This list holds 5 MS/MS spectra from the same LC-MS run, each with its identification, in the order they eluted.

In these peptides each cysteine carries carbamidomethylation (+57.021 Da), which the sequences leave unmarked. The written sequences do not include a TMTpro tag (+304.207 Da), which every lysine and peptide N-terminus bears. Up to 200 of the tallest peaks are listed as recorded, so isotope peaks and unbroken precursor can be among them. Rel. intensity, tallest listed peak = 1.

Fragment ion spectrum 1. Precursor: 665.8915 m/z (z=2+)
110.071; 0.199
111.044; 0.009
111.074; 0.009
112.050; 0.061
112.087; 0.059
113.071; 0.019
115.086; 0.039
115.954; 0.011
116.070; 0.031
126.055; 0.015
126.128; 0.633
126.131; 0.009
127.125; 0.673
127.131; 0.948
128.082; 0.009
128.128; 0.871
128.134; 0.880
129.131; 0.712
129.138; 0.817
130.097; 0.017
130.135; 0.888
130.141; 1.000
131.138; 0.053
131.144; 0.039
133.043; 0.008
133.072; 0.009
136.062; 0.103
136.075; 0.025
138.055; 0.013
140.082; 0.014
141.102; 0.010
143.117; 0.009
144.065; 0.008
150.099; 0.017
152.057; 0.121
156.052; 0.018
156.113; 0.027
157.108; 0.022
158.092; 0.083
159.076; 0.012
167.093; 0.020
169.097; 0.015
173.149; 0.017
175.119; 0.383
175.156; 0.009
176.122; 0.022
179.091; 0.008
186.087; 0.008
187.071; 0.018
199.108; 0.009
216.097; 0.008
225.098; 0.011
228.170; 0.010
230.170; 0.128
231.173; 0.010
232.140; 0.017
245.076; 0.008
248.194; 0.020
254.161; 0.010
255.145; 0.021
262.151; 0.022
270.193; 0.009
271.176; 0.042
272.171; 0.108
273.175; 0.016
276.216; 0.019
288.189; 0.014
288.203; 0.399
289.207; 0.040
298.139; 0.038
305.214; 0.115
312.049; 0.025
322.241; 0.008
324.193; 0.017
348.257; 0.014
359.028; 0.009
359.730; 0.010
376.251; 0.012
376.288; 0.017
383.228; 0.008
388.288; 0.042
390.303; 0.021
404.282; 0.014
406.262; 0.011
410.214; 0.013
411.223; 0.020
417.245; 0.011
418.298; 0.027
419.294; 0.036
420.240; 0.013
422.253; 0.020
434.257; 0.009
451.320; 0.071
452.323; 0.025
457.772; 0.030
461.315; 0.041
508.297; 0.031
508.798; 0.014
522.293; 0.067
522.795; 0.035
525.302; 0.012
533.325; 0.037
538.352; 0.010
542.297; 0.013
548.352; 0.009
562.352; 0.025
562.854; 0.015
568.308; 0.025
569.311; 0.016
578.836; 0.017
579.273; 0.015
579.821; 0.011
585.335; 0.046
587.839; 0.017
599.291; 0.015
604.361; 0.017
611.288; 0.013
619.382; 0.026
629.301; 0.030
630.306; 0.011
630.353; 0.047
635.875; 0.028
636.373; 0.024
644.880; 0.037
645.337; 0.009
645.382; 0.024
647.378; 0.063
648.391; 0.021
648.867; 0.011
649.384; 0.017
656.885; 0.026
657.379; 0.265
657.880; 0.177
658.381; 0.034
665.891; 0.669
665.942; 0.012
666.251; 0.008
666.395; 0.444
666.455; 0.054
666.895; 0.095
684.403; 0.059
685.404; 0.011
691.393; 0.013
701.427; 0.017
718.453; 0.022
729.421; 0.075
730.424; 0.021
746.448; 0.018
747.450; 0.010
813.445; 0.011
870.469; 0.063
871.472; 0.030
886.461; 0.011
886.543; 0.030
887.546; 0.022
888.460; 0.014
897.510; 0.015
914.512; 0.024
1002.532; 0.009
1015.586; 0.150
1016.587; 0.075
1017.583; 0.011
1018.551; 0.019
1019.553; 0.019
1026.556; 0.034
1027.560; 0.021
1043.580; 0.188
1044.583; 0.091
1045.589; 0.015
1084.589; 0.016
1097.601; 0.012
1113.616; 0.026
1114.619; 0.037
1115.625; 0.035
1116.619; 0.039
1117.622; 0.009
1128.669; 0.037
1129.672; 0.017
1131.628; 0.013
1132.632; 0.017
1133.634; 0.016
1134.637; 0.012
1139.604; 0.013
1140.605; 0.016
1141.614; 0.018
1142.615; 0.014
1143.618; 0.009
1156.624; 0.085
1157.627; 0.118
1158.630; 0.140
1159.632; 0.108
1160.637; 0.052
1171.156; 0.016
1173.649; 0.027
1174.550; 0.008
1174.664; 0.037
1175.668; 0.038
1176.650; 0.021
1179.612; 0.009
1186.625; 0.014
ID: RGEVPAELR
Assignment confidence: confident
Alternatives: none in contention
Ion assignments: 130.141 (reporter); 127.131 (reporter); 130.135 (reporter); 128.134 (reporter); 128.128 (reporter); 129.138 (reporter); 129.131 (reporter); 127.125 (reporter); 665.891 (parent++); 126.128 (reporter); 666.395 (parent++ M+1); 288.203 (y2); 175.119 (y1); 657.379 (parent-NH3++); 1043.580 (b7); 657.880 (parent-NH3++ M+1); 1015.586 (a7); 305.214 (tag ion); 666.895 (parent++ M+2); 1044.583 (b7 M+1); 158.092 (y1-NH3); 1016.587 (a7 M+1); 729.421 (b4-NH3); 522.293 (b7++); 870.469 (y8); 647.378 (b3); 112.087 (immonium R-NH3); 684.403 (y6); 131.138 (reporter); 630.353 (b3-NH3); 585.335 (y5); 271.176 (y2-NH3); 461.315 (b1); 289.207 (y2 M+1); 131.144 (reporter); 298.139 (int. PAE); 522.795 (b7++ M+1); 658.381 (parent-NH3++ M+2); 1026.556 (b7-NH3); 871.472 (y8 M+1); 457.772 (b6++); 656.885 (parent-H2O++); 619.382 (a3); 568.308 (y5-NH3); 157.108 (y1-H2O); 176.122 (y1 M+1); 718.453 (a4); 1027.560 (b7-NH3 M+1); 730.424 (b4-NH3 M+1); 411.223 (int. PAEL); 422.253 (b5++); 187.071 (int. GE); 746.448 (b4); 578.836 (b8++); 569.311 (y5-NH3 M+1); 897.510 (b6-NH3); 169.097 (int. PA); 1045.589 (b7 M+2); 159.076 (int. GE-CO); 417.245 (y3); 1017.583 (a7 M+2); 685.404 (y6 M+1); 813.445 (y7); 747.450 (b4 M+1); 141.102 (int. PA-CO); 126.131 (reporter); 270.193 (y2-H2O)

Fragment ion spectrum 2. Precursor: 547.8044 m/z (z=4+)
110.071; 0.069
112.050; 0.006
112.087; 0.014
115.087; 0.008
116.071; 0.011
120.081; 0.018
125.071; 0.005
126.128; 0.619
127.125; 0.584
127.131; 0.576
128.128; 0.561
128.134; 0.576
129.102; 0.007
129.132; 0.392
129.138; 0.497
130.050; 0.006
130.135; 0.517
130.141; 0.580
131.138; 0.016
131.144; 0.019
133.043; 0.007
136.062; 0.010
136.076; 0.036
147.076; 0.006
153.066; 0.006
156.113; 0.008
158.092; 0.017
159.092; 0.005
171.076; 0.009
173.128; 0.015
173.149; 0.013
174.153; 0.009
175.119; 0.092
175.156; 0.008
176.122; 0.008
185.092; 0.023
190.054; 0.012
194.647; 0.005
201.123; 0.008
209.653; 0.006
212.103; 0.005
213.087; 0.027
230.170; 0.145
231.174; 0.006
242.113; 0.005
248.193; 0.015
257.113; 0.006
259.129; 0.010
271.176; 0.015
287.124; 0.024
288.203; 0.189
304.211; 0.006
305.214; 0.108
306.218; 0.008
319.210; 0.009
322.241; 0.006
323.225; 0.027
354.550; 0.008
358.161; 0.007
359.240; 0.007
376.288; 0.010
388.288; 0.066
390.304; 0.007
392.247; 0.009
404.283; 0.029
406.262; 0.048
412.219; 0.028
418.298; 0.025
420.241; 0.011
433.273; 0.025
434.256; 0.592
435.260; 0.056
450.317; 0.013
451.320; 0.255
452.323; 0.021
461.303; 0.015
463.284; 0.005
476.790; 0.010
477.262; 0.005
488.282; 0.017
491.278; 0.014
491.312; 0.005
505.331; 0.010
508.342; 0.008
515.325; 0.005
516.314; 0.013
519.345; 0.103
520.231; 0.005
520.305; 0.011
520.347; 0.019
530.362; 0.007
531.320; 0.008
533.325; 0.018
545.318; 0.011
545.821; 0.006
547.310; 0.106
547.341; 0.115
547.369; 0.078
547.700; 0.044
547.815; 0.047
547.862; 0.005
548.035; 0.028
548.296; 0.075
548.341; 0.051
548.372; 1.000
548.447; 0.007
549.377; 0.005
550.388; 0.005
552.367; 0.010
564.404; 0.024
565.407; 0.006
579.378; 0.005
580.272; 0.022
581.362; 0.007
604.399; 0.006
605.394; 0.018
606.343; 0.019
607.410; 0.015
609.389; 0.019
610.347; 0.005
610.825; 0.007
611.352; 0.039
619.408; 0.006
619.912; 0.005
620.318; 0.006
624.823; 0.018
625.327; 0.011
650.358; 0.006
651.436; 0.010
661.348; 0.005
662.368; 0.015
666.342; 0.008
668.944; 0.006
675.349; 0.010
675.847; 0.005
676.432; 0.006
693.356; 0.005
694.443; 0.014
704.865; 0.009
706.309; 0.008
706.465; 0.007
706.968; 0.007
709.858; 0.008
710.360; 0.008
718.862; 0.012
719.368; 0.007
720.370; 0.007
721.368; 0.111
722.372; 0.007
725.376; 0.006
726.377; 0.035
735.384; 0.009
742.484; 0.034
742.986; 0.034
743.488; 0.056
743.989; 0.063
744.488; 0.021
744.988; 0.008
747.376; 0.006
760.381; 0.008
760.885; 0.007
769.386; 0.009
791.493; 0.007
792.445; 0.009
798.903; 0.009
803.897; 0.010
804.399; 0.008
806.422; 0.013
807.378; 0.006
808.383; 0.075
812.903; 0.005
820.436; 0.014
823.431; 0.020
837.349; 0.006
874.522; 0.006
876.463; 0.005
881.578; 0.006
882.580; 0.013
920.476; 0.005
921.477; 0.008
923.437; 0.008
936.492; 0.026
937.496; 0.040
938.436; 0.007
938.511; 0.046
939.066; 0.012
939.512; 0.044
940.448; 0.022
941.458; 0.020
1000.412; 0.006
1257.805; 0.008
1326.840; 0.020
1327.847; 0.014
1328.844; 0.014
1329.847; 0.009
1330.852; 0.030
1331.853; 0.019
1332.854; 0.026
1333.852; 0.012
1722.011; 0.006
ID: EVEVDRSETSTSLK
Assignment confidence: confident
Alternatives: none in contention
Ion assignments: 126.128 (reporter); 434.256 (b1); 127.125 (reporter); 130.141 (reporter); 128.134 (reporter); 127.131 (reporter); 128.128 (reporter); 130.135 (reporter); 129.138 (reporter); 129.132 (reporter); 451.320 (y1); 305.214 (tag ion); 435.260 (b1 M+1); 406.262 (a1); 564.404 (y2); 452.323 (y1 M+1); 131.144 (reporter); 533.325 (b2); 624.823 (b8++); 131.138 (reporter); 662.368 (b3); 112.087 (immonium R-NH3); 718.862 (b10++); 625.327 (b8++ M+1); 675.349 (b9++); 651.436 (y3); 505.331 (a2); 803.897 (b12-H2O++); 769.386 (b11++); 709.858 (b10-H2O++); 760.381 (b11-H2O++); 306.218 (tag ion M+1); 804.399 (b12-H2O++ M+1); 710.360 (b10-H2O++ M+1); 666.342 (b9-H2O++); 719.368 (b10++ M+1); 760.885 (b11-H2O++ M+1); 565.407 (y2 M+1); 876.463 (b5); 812.903 (b12++); 675.847 (b9++ M+1)
Probably mixed in: VSDDVPDCK/3 at m/z 548.29, with 491.312 (b2); 606.343 (b3); 611.352 (y2); 721.368 (b4); 726.377 (y3); 820.436 (b5); 823.431 (y4)

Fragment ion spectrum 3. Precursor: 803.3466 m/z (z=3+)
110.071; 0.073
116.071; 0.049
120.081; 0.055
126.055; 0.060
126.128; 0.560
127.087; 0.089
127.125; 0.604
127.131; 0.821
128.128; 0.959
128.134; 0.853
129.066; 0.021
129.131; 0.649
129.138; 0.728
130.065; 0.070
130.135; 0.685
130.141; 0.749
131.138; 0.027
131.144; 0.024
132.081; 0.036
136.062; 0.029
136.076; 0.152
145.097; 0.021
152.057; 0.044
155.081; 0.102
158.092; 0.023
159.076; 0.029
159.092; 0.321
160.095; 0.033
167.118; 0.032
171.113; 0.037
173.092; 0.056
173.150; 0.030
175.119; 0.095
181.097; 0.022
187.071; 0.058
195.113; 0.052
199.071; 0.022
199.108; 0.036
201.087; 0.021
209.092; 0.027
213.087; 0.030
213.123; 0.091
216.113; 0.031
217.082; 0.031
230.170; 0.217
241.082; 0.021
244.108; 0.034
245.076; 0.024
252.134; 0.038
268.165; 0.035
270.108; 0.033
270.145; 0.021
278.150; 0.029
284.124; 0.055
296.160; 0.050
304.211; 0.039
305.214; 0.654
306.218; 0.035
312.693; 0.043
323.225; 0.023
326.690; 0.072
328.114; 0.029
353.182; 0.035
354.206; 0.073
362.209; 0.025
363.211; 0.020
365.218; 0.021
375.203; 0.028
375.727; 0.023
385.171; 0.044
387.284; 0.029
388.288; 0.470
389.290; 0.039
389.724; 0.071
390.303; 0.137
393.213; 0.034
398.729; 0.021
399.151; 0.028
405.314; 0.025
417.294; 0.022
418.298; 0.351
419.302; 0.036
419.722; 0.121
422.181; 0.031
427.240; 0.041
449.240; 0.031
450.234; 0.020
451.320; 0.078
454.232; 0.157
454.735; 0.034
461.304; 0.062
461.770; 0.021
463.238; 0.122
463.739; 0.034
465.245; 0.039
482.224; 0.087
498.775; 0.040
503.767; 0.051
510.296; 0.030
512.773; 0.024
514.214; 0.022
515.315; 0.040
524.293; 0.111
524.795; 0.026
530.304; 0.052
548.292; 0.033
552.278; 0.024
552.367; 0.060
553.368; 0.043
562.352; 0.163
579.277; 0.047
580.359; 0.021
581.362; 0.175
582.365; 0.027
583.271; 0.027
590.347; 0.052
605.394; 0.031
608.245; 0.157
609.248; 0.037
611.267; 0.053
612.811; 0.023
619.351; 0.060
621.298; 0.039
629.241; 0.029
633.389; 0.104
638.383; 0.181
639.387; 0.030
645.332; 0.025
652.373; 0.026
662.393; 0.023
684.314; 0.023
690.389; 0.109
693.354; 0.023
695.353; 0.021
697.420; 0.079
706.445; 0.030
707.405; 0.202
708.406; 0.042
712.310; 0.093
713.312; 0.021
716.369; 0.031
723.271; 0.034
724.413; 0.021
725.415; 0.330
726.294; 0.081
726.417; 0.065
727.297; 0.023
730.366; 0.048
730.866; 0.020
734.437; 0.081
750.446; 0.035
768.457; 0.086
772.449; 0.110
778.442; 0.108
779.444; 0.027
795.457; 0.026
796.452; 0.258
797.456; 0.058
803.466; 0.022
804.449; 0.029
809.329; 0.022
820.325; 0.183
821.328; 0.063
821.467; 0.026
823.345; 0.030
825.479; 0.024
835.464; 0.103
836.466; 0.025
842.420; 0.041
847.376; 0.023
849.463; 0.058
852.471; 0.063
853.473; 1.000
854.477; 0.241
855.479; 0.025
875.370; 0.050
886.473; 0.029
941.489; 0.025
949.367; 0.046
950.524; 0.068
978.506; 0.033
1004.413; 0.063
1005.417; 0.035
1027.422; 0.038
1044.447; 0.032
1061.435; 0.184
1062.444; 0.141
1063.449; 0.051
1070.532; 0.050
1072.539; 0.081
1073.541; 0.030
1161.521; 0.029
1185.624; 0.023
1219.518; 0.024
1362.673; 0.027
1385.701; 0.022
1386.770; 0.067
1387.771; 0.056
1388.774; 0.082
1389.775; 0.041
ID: CSCYEGWVLEPDGESCR
Assignment confidence: probable
Alternatives: none in contention
Ion assignments: 128.128 (reporter); 128.134 (reporter); 127.131 (reporter); 130.141 (reporter); 129.138 (reporter); 130.135 (reporter); 305.214 (tag ion); 129.131 (reporter); 127.125 (reporter); 126.128 (reporter); 159.092 (immonium W); 1061.435 (b6); 820.325 (y7); 608.245 (y5); 136.076 (immonium Y); 1062.444 (b6 M+1); 175.119 (y1); 712.310 (b3); 1004.413 (b5); 821.328 (y7 M+1); 1063.449 (b6 M+2); 875.370 (b4); 949.367 (y8); 465.245 (b1); 609.248 (y5 M+1); 1005.417 (b5 M+1); 306.218 (tag ion M+1); 723.271 (y6); 160.095 (immonium W M+1); 1044.447 (y9-H2O); 422.181 (y3); 1161.521 (y10); 131.138 (reporter); 552.278 (b2); 131.144 (reporter); 684.314 (a3); 847.376 (a4); 158.092 (y1-NH3); 713.312 (b3 M+1)

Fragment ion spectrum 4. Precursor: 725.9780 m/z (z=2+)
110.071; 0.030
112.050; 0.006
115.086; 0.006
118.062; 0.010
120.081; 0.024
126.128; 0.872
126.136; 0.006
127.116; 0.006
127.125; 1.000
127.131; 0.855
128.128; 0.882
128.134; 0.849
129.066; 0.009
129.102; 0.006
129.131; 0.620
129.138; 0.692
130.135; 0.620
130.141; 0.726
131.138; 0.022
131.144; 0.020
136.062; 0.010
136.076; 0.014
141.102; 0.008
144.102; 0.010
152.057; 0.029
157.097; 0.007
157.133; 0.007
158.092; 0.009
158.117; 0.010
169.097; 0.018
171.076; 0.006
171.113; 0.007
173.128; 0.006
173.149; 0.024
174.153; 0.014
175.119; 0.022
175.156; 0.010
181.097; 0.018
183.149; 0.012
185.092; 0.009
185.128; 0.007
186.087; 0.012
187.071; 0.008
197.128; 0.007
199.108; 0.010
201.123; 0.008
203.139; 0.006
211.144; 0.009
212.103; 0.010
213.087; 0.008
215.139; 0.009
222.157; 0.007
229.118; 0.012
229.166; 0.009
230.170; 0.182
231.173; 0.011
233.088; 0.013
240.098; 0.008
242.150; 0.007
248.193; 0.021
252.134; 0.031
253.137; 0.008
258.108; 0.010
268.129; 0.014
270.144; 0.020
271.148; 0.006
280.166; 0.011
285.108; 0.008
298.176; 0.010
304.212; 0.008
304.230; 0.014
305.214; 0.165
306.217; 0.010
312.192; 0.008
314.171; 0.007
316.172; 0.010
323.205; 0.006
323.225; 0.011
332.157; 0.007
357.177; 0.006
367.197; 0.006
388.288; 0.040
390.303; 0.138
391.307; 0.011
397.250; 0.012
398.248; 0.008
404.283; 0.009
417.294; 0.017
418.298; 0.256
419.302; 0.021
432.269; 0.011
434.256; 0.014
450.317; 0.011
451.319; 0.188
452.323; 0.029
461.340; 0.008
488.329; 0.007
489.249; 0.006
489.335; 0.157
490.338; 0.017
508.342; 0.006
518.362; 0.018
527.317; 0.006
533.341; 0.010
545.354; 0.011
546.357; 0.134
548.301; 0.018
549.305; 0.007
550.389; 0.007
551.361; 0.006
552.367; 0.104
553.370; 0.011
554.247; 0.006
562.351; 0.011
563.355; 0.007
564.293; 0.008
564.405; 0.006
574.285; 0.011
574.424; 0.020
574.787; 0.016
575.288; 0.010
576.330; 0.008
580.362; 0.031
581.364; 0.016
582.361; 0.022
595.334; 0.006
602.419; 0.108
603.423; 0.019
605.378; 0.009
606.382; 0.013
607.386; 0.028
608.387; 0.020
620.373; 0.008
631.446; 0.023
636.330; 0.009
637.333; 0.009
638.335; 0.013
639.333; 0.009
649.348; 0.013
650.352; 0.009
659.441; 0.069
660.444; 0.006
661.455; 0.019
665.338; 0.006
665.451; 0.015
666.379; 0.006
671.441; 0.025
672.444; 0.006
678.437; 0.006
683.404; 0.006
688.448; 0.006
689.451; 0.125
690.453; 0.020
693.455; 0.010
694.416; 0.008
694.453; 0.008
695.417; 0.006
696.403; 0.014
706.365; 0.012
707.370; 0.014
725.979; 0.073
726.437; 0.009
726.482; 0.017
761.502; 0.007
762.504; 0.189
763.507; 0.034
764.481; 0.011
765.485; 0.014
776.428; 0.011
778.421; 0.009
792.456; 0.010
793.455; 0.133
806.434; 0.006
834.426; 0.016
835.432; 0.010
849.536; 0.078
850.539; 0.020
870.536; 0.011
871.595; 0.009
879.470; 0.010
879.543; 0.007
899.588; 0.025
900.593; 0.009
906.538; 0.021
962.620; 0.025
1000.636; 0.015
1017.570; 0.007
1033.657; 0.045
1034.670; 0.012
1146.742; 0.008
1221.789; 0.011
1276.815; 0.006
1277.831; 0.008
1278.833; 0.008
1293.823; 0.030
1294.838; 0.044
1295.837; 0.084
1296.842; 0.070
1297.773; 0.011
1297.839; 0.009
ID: IALSPITK
Assignment confidence: confident
Alternatives: none in contention
Ion assignments: 127.125 (reporter); 128.128 (reporter); 126.128 (reporter); 127.131 (reporter); 128.134 (reporter); 130.141 (reporter); 129.138 (reporter); 129.131 (reporter); 130.135 (reporter); 418.298 (b1); 762.504 (y4); 451.319 (y1); 305.214 (tag ion); 489.335 (b2); 390.303 (a1); 689.451 (b4); 602.419 (b3); 552.367 (y2); 849.536 (y5); 725.979 (parent++); 1033.657 (y7); 763.507 (y4 M+1); 452.323 (y1 M+1); 671.441 (b4-H2O); 899.588 (b6); 962.620 (y6); 131.138 (reporter); 419.302 (b1 M+1); 574.424 (a3); 690.453 (b4 M+1); 850.539 (y5 M+1); 131.144 (reporter); 603.423 (b3 M+1); 661.455 (a4); 490.338 (b2 M+1); 726.482 (parent++ M+1); 1000.636 (b7); 665.451 (y3); 183.149 (int. PI-CO); 280.166 (int. LSP-H2O); 391.307 (a1 M+1); 553.370 (y2 M+1); 306.217 (tag ion M+1); 298.176 (int. LSP); 871.595 (a6); 215.139 (int. IT); 900.593 (b6 M+1); 185.092 (int. SP); 211.144 (int. PI); 461.340 (a2); 312.192 (int. PIT); 201.123 (int. LS); 157.097 (int. SP-CO); 185.128 (int. AL); 157.133 (int. AL-CO); 197.128 (int. IT-H2O); 126.136 (reporter); 173.128 (int. LS-CO); 672.444 (b4-H2O M+1)

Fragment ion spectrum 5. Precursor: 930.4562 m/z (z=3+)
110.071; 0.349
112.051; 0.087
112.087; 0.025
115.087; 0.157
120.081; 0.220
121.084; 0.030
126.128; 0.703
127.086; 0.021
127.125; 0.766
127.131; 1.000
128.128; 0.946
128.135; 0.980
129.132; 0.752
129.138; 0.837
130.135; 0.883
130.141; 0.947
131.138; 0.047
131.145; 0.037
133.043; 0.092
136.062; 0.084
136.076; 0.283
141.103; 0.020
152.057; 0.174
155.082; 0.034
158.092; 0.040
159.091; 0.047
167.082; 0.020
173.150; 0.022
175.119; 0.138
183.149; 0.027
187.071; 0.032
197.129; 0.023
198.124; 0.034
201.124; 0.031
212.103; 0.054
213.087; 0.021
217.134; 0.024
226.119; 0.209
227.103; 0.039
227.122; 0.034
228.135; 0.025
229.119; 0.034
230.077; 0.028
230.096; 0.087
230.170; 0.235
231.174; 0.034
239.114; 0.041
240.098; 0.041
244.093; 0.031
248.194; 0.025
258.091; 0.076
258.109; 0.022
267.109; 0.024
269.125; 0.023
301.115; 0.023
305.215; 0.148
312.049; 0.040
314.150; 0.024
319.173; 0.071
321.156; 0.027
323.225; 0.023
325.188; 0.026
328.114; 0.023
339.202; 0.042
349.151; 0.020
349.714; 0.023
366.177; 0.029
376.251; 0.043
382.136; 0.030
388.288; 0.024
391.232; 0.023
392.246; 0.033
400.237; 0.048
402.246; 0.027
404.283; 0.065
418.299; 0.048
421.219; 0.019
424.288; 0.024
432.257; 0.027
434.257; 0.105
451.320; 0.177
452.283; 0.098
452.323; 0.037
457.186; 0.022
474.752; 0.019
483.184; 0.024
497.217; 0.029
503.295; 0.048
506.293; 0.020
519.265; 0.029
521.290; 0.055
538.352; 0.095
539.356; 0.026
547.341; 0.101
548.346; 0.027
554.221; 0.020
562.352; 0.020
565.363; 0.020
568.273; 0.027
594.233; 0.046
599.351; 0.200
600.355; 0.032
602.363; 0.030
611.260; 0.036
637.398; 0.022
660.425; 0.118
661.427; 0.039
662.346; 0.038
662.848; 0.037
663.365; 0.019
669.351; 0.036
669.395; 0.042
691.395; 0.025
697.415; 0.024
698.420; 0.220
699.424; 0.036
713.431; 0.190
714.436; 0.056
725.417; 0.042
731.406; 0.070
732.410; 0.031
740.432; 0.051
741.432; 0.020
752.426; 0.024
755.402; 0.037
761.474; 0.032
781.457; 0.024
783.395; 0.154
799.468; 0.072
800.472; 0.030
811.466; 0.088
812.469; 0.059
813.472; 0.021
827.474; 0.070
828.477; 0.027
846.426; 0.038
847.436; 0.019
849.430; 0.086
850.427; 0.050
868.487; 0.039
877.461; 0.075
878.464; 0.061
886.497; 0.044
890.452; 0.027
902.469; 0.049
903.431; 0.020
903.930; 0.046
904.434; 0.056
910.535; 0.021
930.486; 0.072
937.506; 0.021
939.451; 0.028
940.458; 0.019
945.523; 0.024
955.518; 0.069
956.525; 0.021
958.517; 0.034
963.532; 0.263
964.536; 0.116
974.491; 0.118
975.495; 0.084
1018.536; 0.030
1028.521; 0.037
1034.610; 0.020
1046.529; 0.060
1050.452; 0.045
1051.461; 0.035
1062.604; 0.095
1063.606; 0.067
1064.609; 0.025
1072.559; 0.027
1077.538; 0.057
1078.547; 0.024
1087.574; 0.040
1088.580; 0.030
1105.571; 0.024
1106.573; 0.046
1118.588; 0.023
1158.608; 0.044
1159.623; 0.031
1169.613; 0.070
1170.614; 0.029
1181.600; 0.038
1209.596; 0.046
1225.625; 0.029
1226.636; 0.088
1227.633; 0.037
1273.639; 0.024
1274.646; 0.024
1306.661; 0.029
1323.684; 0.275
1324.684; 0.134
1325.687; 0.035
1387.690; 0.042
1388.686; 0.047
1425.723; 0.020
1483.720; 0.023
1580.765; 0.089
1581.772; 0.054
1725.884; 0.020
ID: FFVTSCYPCPGPNMNPIALGSR
Assignment confidence: confident
Alternatives: none in contention
Ion assignments: 127.131 (reporter); 128.135 (reporter); 130.141 (reporter); 128.128 (reporter); 130.135 (reporter); 129.138 (reporter); 127.125 (reporter); 129.132 (reporter); 126.128 (reporter); 136.076 (immonium Y); 1323.684 (y13); 698.420 (b3); 120.081 (immonium F); 599.351 (b2); 713.431 (y7); 305.215 (tag ion); 175.119 (y1); 1324.684 (y13 M+1); 452.283 (b1); 133.043 (immonium C(cam)); 1580.765 (y15); 1226.636 (y12); 799.468 (b4); 319.173 (y3); 1169.613 (y11); 827.474 (y8); 1046.529 (b6); 714.436 (y7 M+1); 1581.772 (y15 M+1); 503.295 (y5); 131.138 (reporter); 1209.596 (b7); 886.497 (b5); 158.092 (y1-NH3); 868.487 (b5-H2O); 662.346 (y13++); 1181.600 (a7); 662.848 (y13++ M+1); 1028.521 (b6-H2O); 131.145 (reporter); 1227.633 (y12 M+1); 699.424 (b3 M+1); 611.260 (int. PGPNMN); 1325.687 (y13 M+2); 958.517 (y9); 600.355 (b2 M+1); 1018.536 (a6); 800.472 (b4 M+1); 121.084 (immonium F M+1); 1170.614 (y11 M+1); 497.217 (int. PGPNM); 366.177 (int. PGPN); 1072.559 (y10); 828.477 (y8 M+1); 432.257 (y4); 325.188 (int. NPI); 112.087 (immonium R-NH3); 424.288 (a1); 781.457 (b4-H2O); 1483.720 (y14); 269.125 (int. GPN); 457.186 (int. PNMN)

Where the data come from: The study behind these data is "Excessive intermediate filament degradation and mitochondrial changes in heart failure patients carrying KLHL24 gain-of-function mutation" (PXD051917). Taxonomy: Homo sapiens. enzyme=trypsin. Note that the data were acquired on Orbitrap Exploris 480 with HCD fragmentation.